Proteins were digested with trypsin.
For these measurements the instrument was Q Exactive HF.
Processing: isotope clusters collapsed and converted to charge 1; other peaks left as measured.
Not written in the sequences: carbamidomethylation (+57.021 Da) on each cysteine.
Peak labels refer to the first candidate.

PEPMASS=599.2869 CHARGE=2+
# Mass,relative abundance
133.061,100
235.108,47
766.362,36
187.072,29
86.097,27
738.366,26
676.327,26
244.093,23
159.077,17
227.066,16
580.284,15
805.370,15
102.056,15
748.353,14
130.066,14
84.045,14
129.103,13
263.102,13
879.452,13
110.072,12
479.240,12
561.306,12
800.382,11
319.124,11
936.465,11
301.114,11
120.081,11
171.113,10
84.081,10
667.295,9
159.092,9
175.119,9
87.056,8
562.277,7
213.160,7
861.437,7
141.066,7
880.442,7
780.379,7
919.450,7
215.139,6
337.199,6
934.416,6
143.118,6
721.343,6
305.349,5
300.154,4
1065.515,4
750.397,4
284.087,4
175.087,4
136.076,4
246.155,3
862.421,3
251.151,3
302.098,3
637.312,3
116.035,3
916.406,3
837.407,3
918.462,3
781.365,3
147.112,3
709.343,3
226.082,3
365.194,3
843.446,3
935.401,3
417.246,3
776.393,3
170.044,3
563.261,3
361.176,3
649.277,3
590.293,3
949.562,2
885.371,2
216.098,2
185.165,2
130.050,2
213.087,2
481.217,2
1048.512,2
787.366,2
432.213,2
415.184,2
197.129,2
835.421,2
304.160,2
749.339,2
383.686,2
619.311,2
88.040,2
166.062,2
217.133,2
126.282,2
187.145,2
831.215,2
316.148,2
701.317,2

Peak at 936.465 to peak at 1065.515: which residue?
The spacing comes out at 129.050. That corresponds to glutamate (E), residue mass 129.043.

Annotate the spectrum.
133.061 y1 +N, 319.124 y3 +GE, 432.213 y4 +L, 171.113 b2 +VA, 365.194 b4 +GH, 479.240 b5 +N, 580.284 b6 +T, 766.362 b7 +W, 383.686 b7++, 879.452 b8 +L, 936.465 b9 +G, 1065.515 b10 +E, 116.035 y1-NH3, 244.093 y2-H2O, 301.114 y3-H2O, 302.098 y3-NH3, 415.184 y4-NH3, 701.317 y6-H2O, 562.277 b6-H2O, 563.261 b6-NH3, 748.353 b7-H2O, 749.339 b7-NH3, 861.437 b8-H2O, 862.421 b8-NH3, 918.462 b9-H2O, 919.450 b9-NH3, 143.118 a2, 337.199 a4, 738.366 a7, 159.077 int GE-CO, 187.072 int GE, 216.098 int NT, 300.154 int LGE, 84.045 imm(E-H2O), 86.097 imm(L/I), 87.056 imm(N), 102.056 imm(E), 110.072 imm(H), 159.092 imm(W)

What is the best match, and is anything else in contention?
VAGHNTWLGEN
Match confidence: secure

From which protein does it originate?
Uncharacterized protein (BJF96_g9598, A0A2J8E272), residues 60 to 70.